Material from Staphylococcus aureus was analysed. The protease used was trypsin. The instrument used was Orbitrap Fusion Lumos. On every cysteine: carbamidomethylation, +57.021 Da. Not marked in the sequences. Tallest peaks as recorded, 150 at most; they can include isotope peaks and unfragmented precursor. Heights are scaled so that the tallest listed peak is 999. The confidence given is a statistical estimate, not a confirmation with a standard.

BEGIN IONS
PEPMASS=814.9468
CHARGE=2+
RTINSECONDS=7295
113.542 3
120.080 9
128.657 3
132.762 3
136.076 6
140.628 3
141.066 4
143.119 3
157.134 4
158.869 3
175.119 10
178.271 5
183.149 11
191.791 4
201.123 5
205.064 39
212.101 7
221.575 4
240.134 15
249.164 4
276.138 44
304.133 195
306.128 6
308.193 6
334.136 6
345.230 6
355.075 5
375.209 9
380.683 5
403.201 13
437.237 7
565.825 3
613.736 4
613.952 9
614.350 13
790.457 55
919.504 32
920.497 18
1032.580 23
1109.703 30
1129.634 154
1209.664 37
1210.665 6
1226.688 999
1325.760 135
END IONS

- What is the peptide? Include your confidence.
  M[Oxidation]GVVPPIEGFLQGLR (prob. 99%)

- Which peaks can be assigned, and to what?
  * 120.080 = immonium F
* 141.066 = b2-CH4SO
* 175.119 = y1
* 205.064 = b2
* 240.134 = b3-CH4SO
* 276.138 = a3
* 304.133 = b3
* 375.209 = a4
* 403.201 = b4
* 437.237 = internal PPIE
* 790.457 = y7
* 919.504 = y8
* 1032.580 = y9
* 1129.634 = y10
* 1209.664 = y11-NH3
* 1210.665 = y11-NH3 M+1
* 1226.688 = y11
* 1325.760 = y12

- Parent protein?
  Glutamate-1-semialdehyde 2,1-aminomutase 1 (hemL1, P0C1P8), residues 212 to 226; the same sequence is also encoded elsewhere (other genes: 2).

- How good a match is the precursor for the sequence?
  The calculated m/z equals 814.9451; accordingly, the error equals +2.1 ppm.